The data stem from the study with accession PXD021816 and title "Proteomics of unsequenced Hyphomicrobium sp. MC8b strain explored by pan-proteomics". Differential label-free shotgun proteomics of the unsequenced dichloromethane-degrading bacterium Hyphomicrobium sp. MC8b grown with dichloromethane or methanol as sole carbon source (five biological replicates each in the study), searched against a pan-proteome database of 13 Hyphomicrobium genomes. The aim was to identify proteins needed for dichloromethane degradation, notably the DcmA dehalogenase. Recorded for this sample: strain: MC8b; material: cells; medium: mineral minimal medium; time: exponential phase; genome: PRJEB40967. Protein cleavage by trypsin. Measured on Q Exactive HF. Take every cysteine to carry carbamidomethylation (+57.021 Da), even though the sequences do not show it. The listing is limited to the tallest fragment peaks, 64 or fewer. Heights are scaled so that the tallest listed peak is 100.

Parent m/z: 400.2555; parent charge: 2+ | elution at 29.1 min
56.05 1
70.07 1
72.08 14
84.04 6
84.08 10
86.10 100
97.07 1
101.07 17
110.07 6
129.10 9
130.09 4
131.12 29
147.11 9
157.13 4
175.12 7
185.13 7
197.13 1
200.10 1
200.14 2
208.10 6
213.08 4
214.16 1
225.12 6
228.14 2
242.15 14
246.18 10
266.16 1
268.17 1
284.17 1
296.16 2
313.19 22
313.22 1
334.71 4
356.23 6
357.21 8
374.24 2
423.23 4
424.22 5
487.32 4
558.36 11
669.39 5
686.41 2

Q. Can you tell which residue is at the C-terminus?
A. Lysine [K].

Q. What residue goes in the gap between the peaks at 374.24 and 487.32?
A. The peaks are 113.08 apart, matching leucine or isoleucine (L/I) with residue mass 113.08.

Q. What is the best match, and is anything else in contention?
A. LQALQVK (prob. 0.99)

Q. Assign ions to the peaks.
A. 86.10 is imm L/I, 313.19 is b3+, 101.07 is imm Q, 242.15 is b2+, 72.08 is imm V, 558.36 is y5+, 246.18 is y2+, 84.08 is imm K-NH3, 129.10 is y1-H2O+, 147.11 is y1+, 357.21 is y3-NH3+, 185.13 is AL internal, 225.12 is b2-NH3+, 356.23 is y3-H2O+, 84.04 is imm Q-NH3, 669.39 is y6-NH3+, 487.32 is y4+, 130.09 is y1-NH3+, 157.13 is AL-CO internal, 296.16 is b3-NH3+, 228.14 is QV internal, 374.24 is y3+, 200.14 is QV-CO internal, 200.10 is QA internal, 214.16 is a2+

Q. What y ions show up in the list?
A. y1, y2, y3, y4 and y5.

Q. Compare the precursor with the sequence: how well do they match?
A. Calculation gives m/z 400.2554, hence an error of +0.1 ppm.